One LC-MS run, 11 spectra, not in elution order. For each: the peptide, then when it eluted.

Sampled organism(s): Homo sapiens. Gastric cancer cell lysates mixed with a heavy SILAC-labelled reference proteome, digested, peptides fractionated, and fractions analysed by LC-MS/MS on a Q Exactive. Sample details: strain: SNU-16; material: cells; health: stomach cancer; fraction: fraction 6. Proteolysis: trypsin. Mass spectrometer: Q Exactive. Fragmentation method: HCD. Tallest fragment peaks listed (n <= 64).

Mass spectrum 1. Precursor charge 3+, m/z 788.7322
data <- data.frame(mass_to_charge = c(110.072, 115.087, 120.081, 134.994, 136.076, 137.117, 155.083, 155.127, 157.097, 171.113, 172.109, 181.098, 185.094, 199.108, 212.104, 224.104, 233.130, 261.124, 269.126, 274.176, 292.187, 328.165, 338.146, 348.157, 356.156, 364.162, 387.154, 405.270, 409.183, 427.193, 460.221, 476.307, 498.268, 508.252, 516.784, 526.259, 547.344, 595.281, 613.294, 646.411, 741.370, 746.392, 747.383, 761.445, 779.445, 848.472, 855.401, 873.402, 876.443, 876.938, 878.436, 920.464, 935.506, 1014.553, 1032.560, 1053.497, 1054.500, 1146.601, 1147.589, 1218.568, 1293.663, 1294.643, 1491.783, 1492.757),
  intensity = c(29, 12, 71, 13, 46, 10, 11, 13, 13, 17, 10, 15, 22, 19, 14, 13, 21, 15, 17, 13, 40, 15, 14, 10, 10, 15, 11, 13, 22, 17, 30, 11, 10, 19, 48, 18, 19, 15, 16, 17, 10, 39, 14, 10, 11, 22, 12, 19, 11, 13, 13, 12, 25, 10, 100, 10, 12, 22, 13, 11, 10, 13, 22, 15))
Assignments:
mz,ion
110.072,immonium H
120.081,immonium F
136.076,immonium Y
137.117,y1-H2O
155.083,internal-GP
155.127,y1
157.097,internal-SP-CO
171.113,internal-AV
181.098,internal-PT-H2O
185.094,internal-SP
199.108,internal-PT
212.104,b3
233.130,internal-PY-CO
261.124,internal-PY
269.126,b4
274.176,y5²⁺
292.187,y2
338.146,b5-H2O
348.157,internal-SPY
356.156,b5
387.154,internal-PSSD
405.270,y3
409.183,b6-H2O
427.193,b6
460.221,internal-PTFN
476.307,y4
498.268,a7
508.252,b7-H2O
516.784,y10²⁺
526.259,b7
547.344,y5
595.281,b8-H2O
613.294,b8
646.411,y6
746.392,y14²⁺
761.445,y7
848.472,y8
855.401,b10-H2O
873.402,b10
876.443,y16²⁺
876.938,y16²⁺ 13C
935.506,y9
1014.553,y10-H2O
1032.560,y10
1053.497,b12-H2O
1054.500,b12-H2O 13C
1146.601,y11
1218.568,b13
1293.663,y12
1491.783,y14
Rank 1: GGPGSAVSPYPTFNPSSDVAALHK(+8) (prob. 0.99)
Recorded at 80.5 min

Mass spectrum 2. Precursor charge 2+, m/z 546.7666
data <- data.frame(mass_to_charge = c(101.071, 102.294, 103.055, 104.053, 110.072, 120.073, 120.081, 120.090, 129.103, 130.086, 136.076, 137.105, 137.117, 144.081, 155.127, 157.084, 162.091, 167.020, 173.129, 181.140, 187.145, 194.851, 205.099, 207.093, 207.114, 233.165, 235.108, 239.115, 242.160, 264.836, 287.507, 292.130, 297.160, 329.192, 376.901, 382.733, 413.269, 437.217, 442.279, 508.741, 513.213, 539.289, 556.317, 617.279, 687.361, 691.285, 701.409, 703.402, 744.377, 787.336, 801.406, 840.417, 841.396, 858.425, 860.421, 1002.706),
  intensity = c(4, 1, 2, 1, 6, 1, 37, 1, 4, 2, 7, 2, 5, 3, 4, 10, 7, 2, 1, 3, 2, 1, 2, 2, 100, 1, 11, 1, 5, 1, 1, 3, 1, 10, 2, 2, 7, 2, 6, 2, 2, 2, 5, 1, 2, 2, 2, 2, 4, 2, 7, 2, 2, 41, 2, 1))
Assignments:
mz,ion
104.053,immonium M
120.081,immonium F
137.117,y1-H2O
155.127,y1
205.099,internal-FG
207.114,a2
235.108,b2
242.160,y2
292.130,b3
329.192,y3
442.279,y4
539.289,y5-NH3
556.317,y5
687.361,y6
744.377,y7
801.406,y8
840.417,y9-H2O
841.396,y9-NH3
858.425,y9
Rank 1: SFGGGMNLSSK(+8) (prob. 0.99)
Recorded at 39.9 min

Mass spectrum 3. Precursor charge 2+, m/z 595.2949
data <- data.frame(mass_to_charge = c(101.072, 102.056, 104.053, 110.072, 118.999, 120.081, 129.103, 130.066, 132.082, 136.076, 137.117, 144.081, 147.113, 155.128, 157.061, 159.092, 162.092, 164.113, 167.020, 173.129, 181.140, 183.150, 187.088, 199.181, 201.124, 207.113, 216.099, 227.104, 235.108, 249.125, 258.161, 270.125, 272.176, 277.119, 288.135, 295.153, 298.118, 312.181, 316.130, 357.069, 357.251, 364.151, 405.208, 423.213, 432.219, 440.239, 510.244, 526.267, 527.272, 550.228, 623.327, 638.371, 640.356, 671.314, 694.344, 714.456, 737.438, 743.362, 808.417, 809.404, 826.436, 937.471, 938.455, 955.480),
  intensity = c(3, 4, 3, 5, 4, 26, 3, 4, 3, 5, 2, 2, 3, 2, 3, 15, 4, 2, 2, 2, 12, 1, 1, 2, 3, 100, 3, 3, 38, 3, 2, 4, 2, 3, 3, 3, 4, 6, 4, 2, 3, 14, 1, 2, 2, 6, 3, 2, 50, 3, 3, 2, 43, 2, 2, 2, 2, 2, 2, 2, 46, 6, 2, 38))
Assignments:
mz,ion
101.072,immonium Q
102.056,immonium E
104.053,immonium M
120.081,immonium F
159.092,immonium W
164.113,y1-NH3
173.129,internal-LS-CO
181.140,y1
201.124,internal-LS
207.113,a2
216.099,internal-SQ
235.108,b2
249.125,internal-FE-CO
277.119,internal-FE
288.135,internal-EW-CO
295.153,y2-NH3
298.118,internal-EW-H2O
312.181,y2
316.130,internal-EW
364.151,b3
405.208,y6-NH3²⁺
423.213,y3-NH3
440.239,y3
510.244,y4-NH3
527.272,y4
550.228,b4
623.327,y5-NH3
640.356,y5
809.404,y6-NH3
826.436,y6
937.471,y7-H2O
938.455,y7-NH3
955.480,y7
Rank 1: SFEWLSQMR(+6) (prob. 0.99)
Recorded at 87.4 min

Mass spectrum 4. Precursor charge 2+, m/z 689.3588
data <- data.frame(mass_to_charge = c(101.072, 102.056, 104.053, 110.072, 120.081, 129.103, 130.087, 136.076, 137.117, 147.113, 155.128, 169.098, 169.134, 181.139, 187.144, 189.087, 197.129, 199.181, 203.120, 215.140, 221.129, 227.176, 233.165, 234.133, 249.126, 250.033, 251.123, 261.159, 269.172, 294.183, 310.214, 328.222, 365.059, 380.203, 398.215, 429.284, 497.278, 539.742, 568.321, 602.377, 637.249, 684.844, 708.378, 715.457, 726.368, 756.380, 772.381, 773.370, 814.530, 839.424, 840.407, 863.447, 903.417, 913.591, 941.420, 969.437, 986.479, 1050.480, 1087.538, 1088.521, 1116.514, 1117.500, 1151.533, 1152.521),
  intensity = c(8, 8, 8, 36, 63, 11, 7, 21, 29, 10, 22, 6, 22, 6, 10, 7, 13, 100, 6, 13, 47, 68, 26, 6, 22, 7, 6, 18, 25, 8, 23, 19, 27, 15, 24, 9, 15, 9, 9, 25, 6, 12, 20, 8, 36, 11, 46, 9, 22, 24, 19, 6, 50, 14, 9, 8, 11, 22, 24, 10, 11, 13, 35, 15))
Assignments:
mz,ion
102.056,immonium E
104.053,immonium M
120.081,immonium F
137.117,y1-H2O
155.128,y1
187.144,internal-LT-CO
197.129,internal-LT-H2O
199.181,a2
215.140,internal-LT
221.129,internal-TF-CO
227.176,b2
249.126,internal-TF
269.172,y2
310.214,b3-H2O
328.222,b3
380.203,y3-H2O
398.215,y3
497.278,y4
568.321,y5
708.378,y7-CH4SO
772.381,y7
839.424,y8-CH4SO
903.417,y8
1050.480,y9
1087.538,y10-CH4SO
1151.533,y10
Rank 1: LLTFMGM(ox)AVENK(+8) (prob. 0.90) / LLTFM(ox)GMAVENK(+8) (prob. 0.10)
These differ only in where the modification sits.
Recorded at 75.2 min

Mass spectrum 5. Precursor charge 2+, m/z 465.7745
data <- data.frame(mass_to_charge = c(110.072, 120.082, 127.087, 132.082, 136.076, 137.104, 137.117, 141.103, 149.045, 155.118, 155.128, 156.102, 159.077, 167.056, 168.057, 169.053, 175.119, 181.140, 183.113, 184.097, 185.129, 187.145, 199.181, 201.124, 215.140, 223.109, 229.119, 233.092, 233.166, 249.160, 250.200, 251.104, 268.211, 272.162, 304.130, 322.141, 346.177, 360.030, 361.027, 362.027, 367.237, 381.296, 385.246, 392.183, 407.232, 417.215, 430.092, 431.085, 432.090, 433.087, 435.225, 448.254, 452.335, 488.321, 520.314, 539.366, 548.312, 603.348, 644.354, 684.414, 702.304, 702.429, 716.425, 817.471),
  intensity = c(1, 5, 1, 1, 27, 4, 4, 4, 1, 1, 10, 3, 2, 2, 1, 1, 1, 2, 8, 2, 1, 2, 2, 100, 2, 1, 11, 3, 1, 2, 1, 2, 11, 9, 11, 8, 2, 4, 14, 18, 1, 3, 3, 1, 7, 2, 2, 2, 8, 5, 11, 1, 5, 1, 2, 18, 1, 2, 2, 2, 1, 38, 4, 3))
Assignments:
mz,ion
136.076,immonium Y
137.117,y1-H2O
155.128,y1
159.077,internal-SA
185.129,internal-AL
201.124,a2
223.109,internal-YS-CO
229.119,b2
233.092,internal-YS-H2O
250.200,y2-H2O
251.104,internal-YS
268.211,y2
272.162,internal-SAL
304.130,internal-YSA-H2O
322.141,internal-YSA
381.296,y3
385.246,internal-SALI
392.183,b3
435.225,internal-LYSA
452.335,y4
539.366,y5
684.414,y6-H2O
702.429,y6
Rank 1: DLYSALIK(+8) (prob. 0.99)
Recorded at 77.9 min

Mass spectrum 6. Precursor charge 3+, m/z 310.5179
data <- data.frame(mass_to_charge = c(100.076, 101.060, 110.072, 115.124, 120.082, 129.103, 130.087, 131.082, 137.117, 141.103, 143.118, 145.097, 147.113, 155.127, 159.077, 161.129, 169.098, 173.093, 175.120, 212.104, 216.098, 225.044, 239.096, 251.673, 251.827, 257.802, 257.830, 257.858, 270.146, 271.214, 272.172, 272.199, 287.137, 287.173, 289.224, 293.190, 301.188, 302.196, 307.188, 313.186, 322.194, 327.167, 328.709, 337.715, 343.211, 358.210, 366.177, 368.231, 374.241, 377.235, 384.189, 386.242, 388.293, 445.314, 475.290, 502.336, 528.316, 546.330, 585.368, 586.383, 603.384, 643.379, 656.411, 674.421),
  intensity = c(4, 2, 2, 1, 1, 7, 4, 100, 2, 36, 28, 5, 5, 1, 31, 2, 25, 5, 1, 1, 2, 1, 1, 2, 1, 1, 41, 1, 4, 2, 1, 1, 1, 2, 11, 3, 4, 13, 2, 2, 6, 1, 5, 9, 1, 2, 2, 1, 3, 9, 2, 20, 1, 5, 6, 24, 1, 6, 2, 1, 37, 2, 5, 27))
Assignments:
mz,ion
137.117,y1-H2O
141.103,a2
155.127,y1
169.098,b2
251.673,y5²⁺
293.190,y6-H2O²⁺
302.196,y6²⁺
327.167,b4
328.709,y7-H2O²⁺
337.715,y7²⁺
445.314,y4
502.336,y5
585.368,y6-H2O
603.384,y6
656.411,y7-H2O
674.421,y7
Rank 1: APSATGK(+8)GPK(+8) (prob. 0.98)
Recorded at 6.5 min

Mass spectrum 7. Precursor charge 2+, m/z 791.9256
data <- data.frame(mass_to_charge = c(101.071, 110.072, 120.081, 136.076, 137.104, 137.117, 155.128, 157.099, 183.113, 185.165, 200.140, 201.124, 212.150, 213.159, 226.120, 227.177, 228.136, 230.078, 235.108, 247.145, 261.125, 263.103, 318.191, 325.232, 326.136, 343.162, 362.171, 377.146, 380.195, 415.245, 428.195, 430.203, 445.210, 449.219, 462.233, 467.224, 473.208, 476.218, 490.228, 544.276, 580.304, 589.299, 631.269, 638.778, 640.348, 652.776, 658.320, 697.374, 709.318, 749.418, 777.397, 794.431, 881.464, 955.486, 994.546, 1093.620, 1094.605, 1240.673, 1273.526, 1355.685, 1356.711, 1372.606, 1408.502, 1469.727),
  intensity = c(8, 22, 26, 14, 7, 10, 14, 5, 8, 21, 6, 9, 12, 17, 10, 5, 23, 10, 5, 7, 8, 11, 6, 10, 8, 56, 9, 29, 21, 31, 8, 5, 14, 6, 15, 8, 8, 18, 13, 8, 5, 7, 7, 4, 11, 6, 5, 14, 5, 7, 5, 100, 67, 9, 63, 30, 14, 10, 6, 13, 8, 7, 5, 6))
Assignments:
mz,ion
101.071,immonium Q
120.081,immonium F
136.076,immonium Y
137.117,y1-H2O
155.128,y1
183.113,internal-LS-H2O
185.165,internal-VL-CO
200.140,a2
201.124,internal-LS
213.159,internal-VL
226.120,internal-PQ
228.136,b2
230.078,internal-ND
235.108,internal-DF-CO
247.145,internal-FV
261.125,internal-PY
263.103,internal-DF
318.191,y2
326.136,b3-NH3
343.162,b3
362.171,internal-DFV
377.146,internal-NDF
380.195,internal-PGPQ
415.245,y3
462.233,a4
473.208,b4-NH3
476.218,internal-NDFV
490.228,b4
589.299,b5
640.348,y5
697.374,y6
777.397,y7-NH3
794.431,y7
881.464,y8
994.546,y9
1093.620,y10
1240.673,y11
1355.685,y12
1469.727,y13
Rank 1: INDFVLSPGPQPYK(+8) (prob. 0.99)
Recorded at 75.3 min

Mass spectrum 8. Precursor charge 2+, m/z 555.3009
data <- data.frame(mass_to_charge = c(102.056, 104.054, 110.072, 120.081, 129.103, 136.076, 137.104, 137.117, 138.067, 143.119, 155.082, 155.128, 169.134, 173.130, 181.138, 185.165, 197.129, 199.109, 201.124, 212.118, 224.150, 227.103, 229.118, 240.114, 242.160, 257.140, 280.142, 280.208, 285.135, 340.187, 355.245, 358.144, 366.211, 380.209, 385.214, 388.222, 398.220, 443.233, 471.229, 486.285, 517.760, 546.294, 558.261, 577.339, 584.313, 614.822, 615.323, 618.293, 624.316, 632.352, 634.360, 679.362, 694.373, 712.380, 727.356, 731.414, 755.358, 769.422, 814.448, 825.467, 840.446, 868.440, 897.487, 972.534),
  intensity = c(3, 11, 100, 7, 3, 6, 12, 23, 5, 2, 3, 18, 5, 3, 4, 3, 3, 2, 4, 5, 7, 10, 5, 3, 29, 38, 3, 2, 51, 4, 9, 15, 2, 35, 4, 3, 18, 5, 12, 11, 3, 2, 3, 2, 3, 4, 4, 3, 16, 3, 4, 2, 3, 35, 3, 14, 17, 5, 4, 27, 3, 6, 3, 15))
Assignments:
mz,ion
102.056,immonium E
104.054,immonium M
110.072,immonium H
120.081,immonium F
137.117,y1-H2O
155.128,y1
173.130,internal-LS-CO
199.109,internal-PE-CO
201.124,internal-LS
224.150,y2-H2O
227.103,internal-PE
242.160,y2
257.140,a2
285.135,b2
340.187,internal-LPE
355.245,y3
358.144,internal-PEM
380.209,b3-H2O
398.220,b3
471.229,internal-LPEM
486.285,y4
546.294,prec-H2O²⁺
558.261,internal-PEMLS
615.323,y5
624.316,b5
694.373,y6-H2O
712.380,y6
755.358,b6
825.467,y7
840.446,a7
868.440,b7
972.534,y8
Rank 1: HFLPEMLSK(+8) (prob. 0.99)
Recorded at 62.8 min

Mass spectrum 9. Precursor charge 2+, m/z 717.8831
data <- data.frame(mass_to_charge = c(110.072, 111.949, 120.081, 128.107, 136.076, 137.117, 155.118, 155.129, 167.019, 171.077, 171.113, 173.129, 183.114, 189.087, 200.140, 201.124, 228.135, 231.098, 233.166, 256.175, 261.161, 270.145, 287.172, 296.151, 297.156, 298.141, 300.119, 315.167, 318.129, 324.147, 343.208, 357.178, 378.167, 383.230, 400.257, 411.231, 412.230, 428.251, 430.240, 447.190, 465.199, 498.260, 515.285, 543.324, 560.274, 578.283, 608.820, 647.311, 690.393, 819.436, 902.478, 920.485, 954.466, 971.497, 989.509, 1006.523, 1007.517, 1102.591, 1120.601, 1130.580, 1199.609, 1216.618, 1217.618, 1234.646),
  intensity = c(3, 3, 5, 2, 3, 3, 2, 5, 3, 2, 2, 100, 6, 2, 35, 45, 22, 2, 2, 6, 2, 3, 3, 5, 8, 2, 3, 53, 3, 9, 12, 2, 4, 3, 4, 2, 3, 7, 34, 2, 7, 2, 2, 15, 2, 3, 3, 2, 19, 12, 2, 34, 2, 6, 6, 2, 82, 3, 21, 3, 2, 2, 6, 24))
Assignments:
mz,ion
120.081,immonium F
137.117,y1-H2O
155.129,y1
171.077,internal-ST-H2O
173.129,a2
183.114,b2-H2O
189.087,internal-ST
200.140,internal-LN-CO
201.124,b2
228.135,internal-LN
231.098,internal-TE
233.166,internal-FI-CO
256.175,y2
261.161,internal-FI
287.172,a3
297.156,b3-H2O
298.141,b3-NH3
300.119,internal-STE-H2O
315.167,b3
318.129,internal-STE
343.208,y3
378.167,internal-TEF
400.257,a4
412.230,y4-H2O
428.251,b4
430.240,y4
465.199,internal-STEF
498.260,b5-NH3
515.285,b5
543.324,y5
608.820,y11-H2O²⁺
690.393,y6
819.436,y7
902.478,y8-H2O
920.485,y8
989.509,y9-H2O
1007.517,y9
1102.591,y10-H2O
1120.601,y10
1217.618,y11-NH3
1234.646,y11
Rank 1: SLNLSTEFISSTK(+8) (prob. 0.99)
Recorded at 78.6 min

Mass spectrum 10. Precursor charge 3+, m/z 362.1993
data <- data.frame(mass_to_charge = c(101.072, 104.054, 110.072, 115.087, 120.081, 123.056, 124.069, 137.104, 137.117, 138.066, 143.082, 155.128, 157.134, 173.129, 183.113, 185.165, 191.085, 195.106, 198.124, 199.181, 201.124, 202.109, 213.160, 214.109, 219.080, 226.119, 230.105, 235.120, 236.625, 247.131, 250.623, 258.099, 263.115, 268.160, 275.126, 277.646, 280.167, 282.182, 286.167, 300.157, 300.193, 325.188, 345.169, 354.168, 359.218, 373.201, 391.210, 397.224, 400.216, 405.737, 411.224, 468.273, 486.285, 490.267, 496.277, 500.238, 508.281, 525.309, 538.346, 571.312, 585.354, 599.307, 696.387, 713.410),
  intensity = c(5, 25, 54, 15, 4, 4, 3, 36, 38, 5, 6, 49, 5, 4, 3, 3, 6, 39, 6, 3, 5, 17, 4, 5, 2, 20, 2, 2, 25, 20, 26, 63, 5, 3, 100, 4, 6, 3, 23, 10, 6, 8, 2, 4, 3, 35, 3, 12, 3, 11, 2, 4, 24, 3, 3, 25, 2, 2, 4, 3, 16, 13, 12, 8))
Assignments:
mz,ion
101.072,immonium Q
104.054,immonium M
110.072,immonium H
137.117,y1-H2O
138.066,b2²⁺
155.128,y1
173.129,internal-LS-CO
183.113,internal-LS-H2O
185.165,internal-VL-CO
191.085,internal-SM-CO
198.124,internal-PQ-CO
201.124,internal-LS
213.160,internal-VL
219.080,internal-SM
226.119,internal-PQ
235.120,internal-HP
247.131,a2
250.623,b4²⁺
268.160,y2-H2O
275.126,b2
282.182,internal-VLS-H2O
286.167,y2
300.157,b5²⁺
300.193,internal-VLS
325.188,internal-PQV
354.168,b3-H2O
373.201,y3
391.210,b7-H2O²⁺
397.224,y7-NH3²⁺
400.216,b7²⁺
405.737,y7²⁺
468.273,y4-H2O
486.285,y4
500.238,b4
571.312,a5
585.354,y5
599.307,b5
696.387,y6-NH3
713.410,y6
Rank 1: HHPQVLSMK(+8) (prob. 0.99)
Recorded at 18.9 min

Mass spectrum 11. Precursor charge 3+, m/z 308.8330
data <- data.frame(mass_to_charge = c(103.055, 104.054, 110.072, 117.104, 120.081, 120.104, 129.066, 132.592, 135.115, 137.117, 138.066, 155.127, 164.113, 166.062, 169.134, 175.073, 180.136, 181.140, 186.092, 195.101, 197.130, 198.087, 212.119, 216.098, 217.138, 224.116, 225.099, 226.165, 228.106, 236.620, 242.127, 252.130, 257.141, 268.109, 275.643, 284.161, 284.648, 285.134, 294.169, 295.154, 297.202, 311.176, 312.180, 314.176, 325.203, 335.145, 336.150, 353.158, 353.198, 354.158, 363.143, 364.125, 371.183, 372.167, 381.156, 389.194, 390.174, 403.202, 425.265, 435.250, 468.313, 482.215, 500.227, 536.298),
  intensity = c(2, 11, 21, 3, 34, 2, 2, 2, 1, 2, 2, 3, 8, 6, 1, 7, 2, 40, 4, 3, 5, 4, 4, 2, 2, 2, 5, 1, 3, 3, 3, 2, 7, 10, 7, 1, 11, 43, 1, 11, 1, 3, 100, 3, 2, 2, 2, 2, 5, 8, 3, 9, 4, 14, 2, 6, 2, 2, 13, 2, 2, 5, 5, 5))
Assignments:
mz,ion
104.054,immonium M
110.072,immonium H
120.081,immonium F
164.113,y1-NH3
181.140,y1
198.087,internal-SQ-H2O
216.098,internal-SQ
225.099,internal-HS
257.141,a2
285.134,b2
294.169,y2-H2O
295.154,y2-NH3
312.180,y2
335.145,internal-HSQ-H2O
353.158,internal-HSQ
354.158,b3-H2O
372.167,b3
425.265,y3
482.215,b4-H2O
500.227,b4
536.298,y4-NH3
Rank 1: FHSQLMR(+6) (prob. 0.99)
Recorded at 21.2 min